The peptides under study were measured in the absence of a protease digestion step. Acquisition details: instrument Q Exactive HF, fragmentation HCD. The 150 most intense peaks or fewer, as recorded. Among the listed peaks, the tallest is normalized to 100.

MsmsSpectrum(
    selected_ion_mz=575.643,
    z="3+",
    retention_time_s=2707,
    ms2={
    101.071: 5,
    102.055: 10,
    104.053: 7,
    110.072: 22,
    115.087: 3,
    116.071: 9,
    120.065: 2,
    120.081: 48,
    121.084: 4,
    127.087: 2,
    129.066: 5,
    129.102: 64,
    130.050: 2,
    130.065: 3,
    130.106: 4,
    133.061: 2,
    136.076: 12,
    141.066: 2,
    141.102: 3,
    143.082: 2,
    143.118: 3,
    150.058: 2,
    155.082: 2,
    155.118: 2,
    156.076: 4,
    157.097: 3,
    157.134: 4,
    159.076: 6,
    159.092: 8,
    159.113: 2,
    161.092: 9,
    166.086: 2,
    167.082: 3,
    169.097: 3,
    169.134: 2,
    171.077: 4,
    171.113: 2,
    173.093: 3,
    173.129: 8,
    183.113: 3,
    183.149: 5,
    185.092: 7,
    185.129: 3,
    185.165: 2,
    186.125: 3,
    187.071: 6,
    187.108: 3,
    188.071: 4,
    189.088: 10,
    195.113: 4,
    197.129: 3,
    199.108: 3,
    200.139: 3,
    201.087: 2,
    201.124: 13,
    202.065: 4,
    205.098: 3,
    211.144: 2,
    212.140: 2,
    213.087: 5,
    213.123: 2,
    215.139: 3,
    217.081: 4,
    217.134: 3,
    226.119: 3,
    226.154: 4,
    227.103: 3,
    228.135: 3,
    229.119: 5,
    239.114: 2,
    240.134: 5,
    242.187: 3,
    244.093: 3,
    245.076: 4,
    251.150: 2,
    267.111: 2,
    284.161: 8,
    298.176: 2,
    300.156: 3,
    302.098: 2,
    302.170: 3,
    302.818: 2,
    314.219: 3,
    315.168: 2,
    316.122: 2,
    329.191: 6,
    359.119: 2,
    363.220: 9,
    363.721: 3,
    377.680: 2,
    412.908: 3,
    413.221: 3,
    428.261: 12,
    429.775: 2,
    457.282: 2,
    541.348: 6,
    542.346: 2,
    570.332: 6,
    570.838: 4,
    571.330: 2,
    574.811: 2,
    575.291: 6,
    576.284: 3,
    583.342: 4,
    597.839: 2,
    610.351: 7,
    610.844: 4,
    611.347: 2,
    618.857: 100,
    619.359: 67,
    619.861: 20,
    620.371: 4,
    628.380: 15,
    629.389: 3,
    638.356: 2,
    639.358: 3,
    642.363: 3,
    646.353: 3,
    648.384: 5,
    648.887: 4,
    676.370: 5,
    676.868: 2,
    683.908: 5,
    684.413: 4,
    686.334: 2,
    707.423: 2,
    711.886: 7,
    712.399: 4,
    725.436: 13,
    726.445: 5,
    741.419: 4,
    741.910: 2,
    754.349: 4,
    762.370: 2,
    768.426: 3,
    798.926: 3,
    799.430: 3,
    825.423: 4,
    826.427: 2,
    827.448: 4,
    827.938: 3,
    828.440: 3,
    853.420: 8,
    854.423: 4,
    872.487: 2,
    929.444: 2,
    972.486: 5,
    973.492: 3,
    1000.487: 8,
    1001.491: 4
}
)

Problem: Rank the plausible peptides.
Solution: AGDDAPRAVFPSIVGRP, 99%

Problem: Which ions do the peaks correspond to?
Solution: 101.071: a2 | 116.071: y1 | 120.081: immonium F | 121.084: immonium F iso1 | 129.066: b2 | 244.093: b3 | 298.176: internal PSI | 302.098: internal DDA | 329.191: y3 | 359.119: b4 | 363.220: y7(2+) | 363.721: y7(2+) iso1 | 377.680: b8(2+) | 428.261: y4 | 541.348: y5 | 628.380: y6 | 629.389: y6 iso1 | 648.384: y12(2+) | 648.887: y12(2+) iso1 | 683.908: y13(2+) | 684.413: y13(2+) iso1 | 707.423: y7-H2O | 725.436: y7 | 726.445: y7 iso1 | 741.419: y14(2+) | 754.349: b8 | 798.926: y15(2+) | 799.430: y15(2+) iso1 | 825.423: a9 | 826.427: a9 iso1 | 827.448: y16(2+) | 853.420: b9 | 854.423: b9 iso1 | 972.486: a10 | 973.492: a10 iso1 | 1000.487: b10 | 1001.491: b10 iso1

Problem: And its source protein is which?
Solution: Skeletal muscle alpha-actin (Q6TKP3), residues 24 to 40 (other genes whose proteins hold it: 1).

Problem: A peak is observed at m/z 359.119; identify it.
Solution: Identity of m/z 359.119: b4 - the first 4 residues (AGDD), charge 1+.

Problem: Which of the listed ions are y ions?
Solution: y1, y3, y4, y5, y6, y7, y12, y13, y14, y15 and y16.